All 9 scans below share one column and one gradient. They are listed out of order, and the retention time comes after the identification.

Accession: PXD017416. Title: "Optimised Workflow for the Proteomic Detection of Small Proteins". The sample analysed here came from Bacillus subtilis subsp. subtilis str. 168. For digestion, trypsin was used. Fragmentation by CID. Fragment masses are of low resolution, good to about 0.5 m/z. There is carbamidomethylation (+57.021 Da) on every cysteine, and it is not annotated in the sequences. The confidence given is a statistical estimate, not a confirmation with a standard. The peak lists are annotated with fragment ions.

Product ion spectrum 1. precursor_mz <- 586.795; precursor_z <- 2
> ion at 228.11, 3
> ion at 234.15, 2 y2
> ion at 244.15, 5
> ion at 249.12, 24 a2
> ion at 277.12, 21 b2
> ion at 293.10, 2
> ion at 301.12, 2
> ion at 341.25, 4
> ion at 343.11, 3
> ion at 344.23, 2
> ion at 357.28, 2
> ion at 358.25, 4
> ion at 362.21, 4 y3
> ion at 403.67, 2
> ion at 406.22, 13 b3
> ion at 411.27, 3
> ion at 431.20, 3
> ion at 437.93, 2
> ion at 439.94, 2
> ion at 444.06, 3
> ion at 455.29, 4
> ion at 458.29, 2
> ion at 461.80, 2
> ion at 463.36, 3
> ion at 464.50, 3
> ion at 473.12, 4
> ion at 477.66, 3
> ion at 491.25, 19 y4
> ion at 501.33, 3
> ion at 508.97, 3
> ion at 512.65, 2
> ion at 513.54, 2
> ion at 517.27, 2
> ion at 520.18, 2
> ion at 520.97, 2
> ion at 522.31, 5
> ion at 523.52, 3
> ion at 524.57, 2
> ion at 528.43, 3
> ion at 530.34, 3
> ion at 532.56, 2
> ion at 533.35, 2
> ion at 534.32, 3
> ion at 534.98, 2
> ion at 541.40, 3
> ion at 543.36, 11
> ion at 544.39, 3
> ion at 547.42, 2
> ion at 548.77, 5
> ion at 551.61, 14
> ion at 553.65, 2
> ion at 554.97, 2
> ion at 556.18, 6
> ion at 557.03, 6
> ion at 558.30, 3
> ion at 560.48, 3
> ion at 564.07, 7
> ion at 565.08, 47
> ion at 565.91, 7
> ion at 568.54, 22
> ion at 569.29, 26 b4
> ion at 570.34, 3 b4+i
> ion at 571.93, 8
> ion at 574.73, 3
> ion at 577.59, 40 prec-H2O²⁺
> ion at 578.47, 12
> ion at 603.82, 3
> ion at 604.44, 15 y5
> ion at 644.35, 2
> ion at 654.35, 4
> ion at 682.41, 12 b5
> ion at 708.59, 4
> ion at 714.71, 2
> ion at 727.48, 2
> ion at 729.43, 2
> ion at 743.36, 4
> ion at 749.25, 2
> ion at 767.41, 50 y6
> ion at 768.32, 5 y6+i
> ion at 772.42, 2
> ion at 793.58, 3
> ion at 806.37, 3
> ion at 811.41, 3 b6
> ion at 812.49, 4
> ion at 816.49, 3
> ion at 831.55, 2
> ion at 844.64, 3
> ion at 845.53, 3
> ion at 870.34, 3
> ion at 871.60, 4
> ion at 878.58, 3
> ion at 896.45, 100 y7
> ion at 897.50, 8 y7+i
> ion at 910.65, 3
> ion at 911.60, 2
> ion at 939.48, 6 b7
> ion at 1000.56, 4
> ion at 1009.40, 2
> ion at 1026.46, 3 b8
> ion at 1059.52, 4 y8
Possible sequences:
1. LYEYIEQSK | very high, 99%
Eluted at 55.6 min

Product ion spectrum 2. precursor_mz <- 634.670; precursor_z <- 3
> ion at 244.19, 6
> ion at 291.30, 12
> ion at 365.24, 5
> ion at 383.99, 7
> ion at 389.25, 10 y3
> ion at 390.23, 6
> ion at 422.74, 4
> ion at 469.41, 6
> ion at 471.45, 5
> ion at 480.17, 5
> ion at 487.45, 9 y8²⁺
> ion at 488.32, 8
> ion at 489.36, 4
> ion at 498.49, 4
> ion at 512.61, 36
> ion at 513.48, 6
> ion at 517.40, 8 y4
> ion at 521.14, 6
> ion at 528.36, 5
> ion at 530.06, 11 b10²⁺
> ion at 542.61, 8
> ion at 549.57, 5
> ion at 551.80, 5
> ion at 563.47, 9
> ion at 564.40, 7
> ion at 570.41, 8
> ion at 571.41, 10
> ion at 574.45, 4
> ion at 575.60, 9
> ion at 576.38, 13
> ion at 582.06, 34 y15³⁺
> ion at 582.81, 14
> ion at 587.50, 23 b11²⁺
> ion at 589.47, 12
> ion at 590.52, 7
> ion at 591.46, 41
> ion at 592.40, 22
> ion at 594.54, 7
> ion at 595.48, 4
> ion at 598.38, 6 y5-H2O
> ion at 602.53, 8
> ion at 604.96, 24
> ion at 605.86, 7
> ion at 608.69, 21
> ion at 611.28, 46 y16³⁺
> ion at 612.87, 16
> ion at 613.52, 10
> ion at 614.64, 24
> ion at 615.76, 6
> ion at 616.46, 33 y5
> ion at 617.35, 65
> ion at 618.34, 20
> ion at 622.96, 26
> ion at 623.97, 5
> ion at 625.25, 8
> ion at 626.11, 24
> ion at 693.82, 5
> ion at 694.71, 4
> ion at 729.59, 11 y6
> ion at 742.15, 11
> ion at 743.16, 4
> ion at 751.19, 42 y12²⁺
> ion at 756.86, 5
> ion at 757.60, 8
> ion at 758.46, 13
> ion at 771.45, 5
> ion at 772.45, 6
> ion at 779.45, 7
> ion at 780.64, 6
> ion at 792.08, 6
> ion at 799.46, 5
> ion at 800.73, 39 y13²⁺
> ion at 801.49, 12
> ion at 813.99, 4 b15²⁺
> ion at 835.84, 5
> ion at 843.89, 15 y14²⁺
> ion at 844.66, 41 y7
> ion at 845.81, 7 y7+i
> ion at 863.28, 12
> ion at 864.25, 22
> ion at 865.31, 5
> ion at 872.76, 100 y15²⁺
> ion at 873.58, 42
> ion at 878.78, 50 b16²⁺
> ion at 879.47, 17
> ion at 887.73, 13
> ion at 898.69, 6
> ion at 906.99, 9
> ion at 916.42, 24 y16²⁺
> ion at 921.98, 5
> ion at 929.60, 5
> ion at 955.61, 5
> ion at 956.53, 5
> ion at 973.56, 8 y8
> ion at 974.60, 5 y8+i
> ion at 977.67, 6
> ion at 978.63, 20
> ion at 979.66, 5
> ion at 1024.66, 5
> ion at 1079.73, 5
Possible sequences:
1. ASGSVNREQEDIVKIEK | very high, 99%
Eluted at 38.1 min

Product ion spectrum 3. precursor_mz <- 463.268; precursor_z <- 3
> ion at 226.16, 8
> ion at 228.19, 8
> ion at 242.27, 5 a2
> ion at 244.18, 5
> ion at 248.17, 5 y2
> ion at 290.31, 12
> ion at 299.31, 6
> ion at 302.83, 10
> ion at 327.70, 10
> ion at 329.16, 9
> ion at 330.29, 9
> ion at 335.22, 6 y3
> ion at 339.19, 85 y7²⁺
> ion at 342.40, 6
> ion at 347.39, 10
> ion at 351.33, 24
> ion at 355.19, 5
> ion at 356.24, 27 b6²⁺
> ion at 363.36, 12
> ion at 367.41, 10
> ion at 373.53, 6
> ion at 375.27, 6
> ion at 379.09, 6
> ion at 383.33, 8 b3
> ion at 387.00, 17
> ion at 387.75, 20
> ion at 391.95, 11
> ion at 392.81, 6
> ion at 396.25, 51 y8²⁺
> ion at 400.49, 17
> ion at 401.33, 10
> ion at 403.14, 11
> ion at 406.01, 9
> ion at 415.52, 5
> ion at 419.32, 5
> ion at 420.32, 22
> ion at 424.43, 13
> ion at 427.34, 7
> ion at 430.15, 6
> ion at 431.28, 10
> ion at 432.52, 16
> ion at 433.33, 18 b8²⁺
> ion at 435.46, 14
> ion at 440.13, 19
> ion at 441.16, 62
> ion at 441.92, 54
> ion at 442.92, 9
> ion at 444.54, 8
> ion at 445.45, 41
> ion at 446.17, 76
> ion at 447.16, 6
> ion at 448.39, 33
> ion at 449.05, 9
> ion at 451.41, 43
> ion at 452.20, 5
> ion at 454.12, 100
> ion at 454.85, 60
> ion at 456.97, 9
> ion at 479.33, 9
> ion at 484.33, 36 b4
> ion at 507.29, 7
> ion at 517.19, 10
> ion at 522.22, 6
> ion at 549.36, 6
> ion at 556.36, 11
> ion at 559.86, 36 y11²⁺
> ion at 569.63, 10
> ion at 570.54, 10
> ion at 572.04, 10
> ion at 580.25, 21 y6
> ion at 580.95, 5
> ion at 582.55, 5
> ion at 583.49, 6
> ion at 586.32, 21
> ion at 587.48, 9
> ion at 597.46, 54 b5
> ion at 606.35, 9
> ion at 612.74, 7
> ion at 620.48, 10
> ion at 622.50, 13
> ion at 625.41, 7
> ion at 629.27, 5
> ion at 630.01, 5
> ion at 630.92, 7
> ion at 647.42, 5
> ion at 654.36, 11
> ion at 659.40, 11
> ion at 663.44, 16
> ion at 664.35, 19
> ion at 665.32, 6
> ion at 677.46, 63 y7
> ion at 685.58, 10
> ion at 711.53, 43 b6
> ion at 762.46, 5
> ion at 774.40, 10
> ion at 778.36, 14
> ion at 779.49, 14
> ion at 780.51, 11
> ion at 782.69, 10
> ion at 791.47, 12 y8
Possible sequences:
1. RILTINPGSTSTK | very high, 99%
Eluted at 37.7 min

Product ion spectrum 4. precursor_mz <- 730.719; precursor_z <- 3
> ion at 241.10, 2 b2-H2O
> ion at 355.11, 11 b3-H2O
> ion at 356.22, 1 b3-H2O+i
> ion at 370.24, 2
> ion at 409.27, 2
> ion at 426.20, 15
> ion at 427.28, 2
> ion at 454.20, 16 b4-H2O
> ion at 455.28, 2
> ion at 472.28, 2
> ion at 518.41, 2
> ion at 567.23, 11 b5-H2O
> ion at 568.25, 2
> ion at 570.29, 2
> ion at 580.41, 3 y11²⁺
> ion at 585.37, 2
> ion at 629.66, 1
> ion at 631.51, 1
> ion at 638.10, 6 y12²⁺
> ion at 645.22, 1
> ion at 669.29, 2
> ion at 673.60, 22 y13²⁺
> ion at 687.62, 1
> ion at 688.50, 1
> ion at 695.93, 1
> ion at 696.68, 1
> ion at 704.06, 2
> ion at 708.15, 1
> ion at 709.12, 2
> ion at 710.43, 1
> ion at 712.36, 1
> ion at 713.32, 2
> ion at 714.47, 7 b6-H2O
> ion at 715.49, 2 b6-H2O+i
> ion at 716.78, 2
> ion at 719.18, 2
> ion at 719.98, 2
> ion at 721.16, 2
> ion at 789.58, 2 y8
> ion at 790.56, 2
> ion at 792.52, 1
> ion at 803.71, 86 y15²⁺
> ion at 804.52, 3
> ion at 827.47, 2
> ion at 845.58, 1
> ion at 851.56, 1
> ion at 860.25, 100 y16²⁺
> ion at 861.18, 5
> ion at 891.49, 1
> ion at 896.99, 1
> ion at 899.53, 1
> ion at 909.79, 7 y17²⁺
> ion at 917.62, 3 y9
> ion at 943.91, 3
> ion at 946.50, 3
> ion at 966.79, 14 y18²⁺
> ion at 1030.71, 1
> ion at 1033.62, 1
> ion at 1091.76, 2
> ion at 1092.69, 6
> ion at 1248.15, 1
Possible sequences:
1. EENVLFIADEIQTGLGRTGK | very high, 99%
Eluted at 145.7 min

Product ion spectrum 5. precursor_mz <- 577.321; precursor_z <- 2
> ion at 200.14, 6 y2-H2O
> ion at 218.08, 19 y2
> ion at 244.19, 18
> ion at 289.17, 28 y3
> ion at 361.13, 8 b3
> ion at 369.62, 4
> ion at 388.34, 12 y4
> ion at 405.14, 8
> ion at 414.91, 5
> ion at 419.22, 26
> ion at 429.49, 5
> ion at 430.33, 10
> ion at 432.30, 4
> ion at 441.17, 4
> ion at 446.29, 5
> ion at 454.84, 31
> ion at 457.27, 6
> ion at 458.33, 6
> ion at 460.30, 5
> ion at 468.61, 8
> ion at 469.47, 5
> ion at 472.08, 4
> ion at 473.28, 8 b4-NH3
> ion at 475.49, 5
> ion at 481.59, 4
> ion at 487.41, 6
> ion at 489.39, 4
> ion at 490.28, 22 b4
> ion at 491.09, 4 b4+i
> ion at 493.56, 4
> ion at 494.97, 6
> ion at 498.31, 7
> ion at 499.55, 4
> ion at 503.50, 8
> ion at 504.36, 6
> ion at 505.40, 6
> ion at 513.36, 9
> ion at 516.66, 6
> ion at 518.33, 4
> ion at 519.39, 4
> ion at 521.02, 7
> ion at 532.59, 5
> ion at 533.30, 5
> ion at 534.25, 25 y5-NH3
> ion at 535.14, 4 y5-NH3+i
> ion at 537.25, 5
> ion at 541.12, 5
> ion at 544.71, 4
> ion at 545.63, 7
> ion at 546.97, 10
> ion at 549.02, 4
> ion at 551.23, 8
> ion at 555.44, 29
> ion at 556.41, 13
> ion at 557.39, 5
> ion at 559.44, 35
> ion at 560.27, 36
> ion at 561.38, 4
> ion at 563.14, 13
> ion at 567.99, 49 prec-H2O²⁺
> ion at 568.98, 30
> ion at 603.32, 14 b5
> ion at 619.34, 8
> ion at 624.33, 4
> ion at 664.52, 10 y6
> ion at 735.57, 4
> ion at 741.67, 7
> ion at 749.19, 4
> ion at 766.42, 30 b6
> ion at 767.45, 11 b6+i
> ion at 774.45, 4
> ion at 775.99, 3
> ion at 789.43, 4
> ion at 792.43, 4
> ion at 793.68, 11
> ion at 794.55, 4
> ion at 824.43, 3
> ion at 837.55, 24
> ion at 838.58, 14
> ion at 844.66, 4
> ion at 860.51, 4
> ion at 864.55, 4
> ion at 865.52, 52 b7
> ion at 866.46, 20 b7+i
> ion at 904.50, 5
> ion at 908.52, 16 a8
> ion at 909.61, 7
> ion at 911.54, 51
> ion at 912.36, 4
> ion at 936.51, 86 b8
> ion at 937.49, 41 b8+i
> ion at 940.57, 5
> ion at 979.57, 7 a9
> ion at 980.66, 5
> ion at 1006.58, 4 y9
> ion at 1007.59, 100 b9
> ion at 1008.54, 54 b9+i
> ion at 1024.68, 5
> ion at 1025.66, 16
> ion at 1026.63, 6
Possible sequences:
1. FGREIYVAAK | very high, 99%
Eluted at 41.6 min

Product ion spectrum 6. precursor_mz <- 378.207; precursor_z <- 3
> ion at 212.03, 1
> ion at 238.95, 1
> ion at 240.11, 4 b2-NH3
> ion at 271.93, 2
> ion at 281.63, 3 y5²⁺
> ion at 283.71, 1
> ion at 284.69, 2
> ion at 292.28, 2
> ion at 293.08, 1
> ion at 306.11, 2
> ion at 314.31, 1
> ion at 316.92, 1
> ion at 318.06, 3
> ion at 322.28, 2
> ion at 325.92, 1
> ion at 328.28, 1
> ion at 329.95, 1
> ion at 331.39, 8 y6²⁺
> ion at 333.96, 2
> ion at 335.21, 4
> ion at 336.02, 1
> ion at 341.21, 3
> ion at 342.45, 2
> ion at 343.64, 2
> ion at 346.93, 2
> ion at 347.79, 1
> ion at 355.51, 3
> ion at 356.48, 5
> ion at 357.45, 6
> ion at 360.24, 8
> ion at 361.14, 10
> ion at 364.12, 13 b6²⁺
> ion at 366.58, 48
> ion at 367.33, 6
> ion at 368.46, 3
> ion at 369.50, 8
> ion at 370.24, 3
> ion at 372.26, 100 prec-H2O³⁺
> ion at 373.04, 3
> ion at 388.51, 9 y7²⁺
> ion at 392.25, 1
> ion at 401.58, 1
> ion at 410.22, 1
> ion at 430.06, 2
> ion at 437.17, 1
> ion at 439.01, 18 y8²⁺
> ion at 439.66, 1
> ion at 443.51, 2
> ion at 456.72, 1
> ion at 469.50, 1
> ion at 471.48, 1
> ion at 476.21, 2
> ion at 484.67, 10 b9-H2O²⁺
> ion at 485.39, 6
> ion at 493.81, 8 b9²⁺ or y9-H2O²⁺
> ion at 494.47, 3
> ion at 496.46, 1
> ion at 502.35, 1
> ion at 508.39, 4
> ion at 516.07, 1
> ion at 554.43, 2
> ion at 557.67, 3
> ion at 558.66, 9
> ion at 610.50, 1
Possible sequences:
1. QQTNVRSATK | very high, 99%
Eluted at 7.9 min

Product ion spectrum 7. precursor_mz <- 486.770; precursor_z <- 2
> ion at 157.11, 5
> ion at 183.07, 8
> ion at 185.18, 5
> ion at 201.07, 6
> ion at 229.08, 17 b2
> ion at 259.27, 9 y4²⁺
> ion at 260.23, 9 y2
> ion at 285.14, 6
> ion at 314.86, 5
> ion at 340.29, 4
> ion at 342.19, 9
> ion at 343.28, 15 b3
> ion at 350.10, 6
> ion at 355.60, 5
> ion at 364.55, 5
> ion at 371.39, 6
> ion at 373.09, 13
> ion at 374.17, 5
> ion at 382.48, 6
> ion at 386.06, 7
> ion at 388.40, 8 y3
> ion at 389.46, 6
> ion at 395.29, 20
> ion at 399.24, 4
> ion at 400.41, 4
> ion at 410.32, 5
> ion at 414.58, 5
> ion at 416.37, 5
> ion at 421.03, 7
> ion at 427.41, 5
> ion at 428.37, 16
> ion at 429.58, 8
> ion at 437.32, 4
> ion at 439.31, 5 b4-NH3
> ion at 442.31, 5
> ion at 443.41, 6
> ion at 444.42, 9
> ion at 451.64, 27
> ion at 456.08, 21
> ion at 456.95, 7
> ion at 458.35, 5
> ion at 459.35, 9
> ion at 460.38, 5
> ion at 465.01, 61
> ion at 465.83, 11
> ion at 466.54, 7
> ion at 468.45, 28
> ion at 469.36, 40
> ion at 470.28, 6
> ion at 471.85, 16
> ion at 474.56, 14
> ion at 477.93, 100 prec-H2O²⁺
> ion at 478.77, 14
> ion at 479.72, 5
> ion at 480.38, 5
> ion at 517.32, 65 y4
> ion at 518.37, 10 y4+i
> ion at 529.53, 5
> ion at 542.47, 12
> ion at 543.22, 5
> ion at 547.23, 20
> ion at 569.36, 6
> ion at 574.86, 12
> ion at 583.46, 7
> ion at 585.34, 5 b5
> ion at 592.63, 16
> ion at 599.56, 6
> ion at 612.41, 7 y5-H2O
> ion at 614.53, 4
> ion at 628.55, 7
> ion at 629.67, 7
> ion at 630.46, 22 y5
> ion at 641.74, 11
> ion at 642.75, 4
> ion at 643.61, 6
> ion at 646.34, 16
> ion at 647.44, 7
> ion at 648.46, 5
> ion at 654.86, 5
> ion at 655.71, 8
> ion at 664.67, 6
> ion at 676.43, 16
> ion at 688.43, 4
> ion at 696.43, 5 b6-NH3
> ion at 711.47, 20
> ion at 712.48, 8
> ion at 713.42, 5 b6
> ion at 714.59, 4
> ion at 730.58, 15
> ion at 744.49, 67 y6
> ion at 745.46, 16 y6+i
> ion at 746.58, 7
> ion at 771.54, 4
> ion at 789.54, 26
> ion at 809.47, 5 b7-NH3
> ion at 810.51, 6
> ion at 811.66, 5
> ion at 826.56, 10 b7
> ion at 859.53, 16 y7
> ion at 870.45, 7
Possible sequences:
1. LDNIEQLK | very high, 99%
Eluted at 49.2 min

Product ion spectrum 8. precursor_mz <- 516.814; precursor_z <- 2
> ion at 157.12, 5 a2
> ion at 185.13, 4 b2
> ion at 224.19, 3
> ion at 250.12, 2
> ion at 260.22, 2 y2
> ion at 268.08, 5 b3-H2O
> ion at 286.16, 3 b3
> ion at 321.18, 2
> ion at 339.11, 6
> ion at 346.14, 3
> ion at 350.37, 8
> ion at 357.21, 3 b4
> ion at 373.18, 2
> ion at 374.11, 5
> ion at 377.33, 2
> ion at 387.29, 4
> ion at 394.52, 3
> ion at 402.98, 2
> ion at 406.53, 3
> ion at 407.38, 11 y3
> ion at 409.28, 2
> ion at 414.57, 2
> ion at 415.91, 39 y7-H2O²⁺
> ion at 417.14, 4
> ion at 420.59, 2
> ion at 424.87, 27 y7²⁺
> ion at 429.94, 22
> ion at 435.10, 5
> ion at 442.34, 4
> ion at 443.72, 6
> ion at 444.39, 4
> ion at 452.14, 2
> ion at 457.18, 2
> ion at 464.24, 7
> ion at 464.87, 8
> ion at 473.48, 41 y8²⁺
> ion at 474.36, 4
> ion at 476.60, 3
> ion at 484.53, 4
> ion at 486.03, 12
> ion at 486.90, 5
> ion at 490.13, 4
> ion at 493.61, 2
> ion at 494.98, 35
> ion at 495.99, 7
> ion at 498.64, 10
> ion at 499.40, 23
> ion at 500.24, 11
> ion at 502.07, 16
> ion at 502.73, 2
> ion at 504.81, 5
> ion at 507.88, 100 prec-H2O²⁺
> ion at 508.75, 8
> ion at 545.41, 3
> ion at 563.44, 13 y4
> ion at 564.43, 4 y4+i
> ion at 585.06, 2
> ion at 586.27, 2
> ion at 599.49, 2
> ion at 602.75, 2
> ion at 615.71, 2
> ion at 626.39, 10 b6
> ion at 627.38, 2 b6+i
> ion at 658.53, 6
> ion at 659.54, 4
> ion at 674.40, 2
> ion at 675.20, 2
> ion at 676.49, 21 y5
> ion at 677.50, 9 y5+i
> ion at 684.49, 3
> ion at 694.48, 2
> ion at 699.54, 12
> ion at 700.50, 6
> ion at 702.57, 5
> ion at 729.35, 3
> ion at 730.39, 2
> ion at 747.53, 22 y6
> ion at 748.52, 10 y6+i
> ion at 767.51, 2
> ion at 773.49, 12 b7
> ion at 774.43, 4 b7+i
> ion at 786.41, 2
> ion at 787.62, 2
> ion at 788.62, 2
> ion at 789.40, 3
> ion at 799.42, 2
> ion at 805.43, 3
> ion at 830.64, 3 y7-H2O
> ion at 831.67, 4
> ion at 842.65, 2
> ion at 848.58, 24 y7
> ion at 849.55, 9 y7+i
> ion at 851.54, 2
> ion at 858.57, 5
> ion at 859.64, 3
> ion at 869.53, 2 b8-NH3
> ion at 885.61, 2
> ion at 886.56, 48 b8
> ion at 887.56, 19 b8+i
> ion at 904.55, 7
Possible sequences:
1. SPTALRFLK | very high, 99%
Eluted at 52.7 min

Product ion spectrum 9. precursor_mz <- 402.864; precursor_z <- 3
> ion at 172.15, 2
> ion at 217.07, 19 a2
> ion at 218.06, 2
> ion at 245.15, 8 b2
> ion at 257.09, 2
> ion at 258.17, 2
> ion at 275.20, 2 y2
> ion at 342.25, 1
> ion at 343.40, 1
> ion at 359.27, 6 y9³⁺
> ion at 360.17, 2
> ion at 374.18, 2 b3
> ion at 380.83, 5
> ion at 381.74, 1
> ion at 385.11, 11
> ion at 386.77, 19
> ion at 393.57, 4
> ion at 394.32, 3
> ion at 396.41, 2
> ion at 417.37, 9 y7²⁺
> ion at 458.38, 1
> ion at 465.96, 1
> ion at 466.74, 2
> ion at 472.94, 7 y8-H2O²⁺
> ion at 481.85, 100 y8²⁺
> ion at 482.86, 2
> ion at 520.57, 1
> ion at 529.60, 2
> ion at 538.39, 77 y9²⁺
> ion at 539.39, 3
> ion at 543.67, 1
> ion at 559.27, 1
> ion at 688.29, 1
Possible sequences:
1. MLEGRTDEQK | very high, 99%
Eluted at 14.5 min